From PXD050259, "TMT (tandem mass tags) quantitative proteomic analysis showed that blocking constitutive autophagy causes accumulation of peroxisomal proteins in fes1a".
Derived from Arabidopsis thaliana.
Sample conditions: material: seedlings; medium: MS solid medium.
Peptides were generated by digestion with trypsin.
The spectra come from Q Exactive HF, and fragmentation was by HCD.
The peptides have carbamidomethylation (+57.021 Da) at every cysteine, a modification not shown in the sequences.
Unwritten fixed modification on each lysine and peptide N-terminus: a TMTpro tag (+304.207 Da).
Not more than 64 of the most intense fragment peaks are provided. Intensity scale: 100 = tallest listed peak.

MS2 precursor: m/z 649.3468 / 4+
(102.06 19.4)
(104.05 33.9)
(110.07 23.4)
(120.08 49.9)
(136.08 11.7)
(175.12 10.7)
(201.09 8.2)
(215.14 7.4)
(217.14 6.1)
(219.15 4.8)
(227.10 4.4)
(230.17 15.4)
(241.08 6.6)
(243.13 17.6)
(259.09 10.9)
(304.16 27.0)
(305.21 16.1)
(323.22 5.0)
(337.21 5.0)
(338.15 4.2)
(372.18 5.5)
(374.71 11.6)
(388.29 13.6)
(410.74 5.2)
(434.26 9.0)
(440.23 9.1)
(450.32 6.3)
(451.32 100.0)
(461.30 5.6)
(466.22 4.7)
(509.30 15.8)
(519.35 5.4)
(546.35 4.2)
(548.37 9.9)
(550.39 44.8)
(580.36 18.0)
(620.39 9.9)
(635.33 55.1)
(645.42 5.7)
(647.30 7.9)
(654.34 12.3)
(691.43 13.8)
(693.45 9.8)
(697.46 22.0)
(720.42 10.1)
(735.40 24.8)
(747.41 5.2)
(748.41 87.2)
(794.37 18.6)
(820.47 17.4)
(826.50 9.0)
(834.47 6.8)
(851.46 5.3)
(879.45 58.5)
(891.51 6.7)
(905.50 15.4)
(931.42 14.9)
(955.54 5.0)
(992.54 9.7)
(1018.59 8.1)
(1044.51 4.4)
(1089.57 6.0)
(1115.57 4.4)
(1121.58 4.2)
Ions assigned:
  451.32 y1 +K
  548.37 y2 +P
  645.42 y3 +P
  323.22 y3^2+
  434.26 b1 +E
  654.34 b3 +GY
  102.06 imm. E
  104.05 imm. M
  136.08 imm. Y
  305.21 tag ion
Candidates: {"EGYPLVDIMTGENEPPPK": 0.90}
Calculated monoisotopic mass: 2593.3595 Da; Precursor mass error: -0.5 ppm; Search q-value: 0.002; Order taken from the database: G2-Y3, P4-P15
Probable co-eluting peptide: GFPEVALHFVEDER (3+), giving y1 175.12, y2 304.16, b2 509.30, y5 647.30, b4 735.40, y6 794.37, b5 834.47, b6 905.50, y7 931.42, b7 1018.59, y8 1044.51